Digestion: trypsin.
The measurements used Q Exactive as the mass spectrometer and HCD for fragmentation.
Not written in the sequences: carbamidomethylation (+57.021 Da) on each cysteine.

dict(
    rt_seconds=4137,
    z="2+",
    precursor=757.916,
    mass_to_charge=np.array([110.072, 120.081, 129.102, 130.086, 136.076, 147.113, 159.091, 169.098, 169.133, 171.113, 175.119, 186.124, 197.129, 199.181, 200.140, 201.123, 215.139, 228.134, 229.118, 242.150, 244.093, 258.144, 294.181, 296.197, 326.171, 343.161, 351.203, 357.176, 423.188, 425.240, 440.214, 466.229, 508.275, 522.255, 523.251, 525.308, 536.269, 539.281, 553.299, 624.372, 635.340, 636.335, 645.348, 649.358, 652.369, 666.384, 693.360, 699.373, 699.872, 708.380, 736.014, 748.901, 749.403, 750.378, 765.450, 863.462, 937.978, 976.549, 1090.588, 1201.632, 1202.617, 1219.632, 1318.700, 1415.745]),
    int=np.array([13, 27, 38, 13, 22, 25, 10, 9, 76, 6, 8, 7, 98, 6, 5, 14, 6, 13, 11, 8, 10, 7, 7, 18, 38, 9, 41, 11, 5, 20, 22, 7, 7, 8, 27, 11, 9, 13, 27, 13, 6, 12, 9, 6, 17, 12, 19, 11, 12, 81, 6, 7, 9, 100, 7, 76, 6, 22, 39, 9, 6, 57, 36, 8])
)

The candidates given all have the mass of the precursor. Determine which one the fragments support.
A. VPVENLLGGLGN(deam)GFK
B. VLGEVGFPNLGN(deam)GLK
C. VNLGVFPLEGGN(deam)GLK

The peptide is VPVENLLGGLGN(deam)GFK (A). Number of matched b and y ions: 21 for A, 3 for B and 3 for C.

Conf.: high
Peak assignments: {"750.378": "y8", "197.129": "b2", "708.380": "y14 2+", "863.462": "y9", "169.133": "a2", "1219.632": "y12", "351.203": "y3", "1090.588": "y11", "129.102": "y1-H2O", "326.171": "internal PVE", "1318.700": "y13", "553.299": "internal PVENL", "120.081": "immonium F", "523.251": "y5", "147.113": "y1", "440.214": "internal PVEN", "976.549": "y10", "425.240": "b4", "693.360": "y7", "296.197": "b3", "652.369": "b6", "201.123": "internal VE-CO", "539.281": "b5", "624.372": "a6", "130.086": "y1-NH3", "228.134": "internal NL", "636.335": "y6", "699.872": "y14-NH3 2+", "666.384": "internal PVENLL", "699.373": "y14-H2O 2+", "229.118": "internal VE", "357.176": "internal ENL", "244.093": "internal EN", "749.403": "prec-NH3 2+", "1201.632": "y12-H2O", "343.161": "internal VEN", "522.255": "b5-NH3", "1415.745": "y14", "294.181": "y2", "765.450": "b7", "466.229": "y4", "635.340": "b6-NH3", "171.113": "internal LG", "200.140": "internal NL-CO"}